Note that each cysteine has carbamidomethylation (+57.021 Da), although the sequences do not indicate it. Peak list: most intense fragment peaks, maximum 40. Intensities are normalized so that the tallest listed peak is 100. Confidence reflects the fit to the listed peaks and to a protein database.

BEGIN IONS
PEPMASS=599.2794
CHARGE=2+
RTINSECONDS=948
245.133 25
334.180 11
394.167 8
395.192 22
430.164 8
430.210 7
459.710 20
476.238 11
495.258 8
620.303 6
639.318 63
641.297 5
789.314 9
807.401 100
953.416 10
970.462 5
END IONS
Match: IMNEAYTNGGK
Assignment confidence: uncertain, 60%
Could also be: anything else (uncertain, 40%)
Precursor neutral mass: 1196.544 Da
Peak annotations:
245.133: b2+
476.238: y5+
639.318: y6+
953.416: y9+

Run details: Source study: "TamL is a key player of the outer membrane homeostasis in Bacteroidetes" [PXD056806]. In terms of species, the sample is from Flavobacterium johnsoniae. The digesting enzyme was trypsin. Data were collected on timsTOF Pro.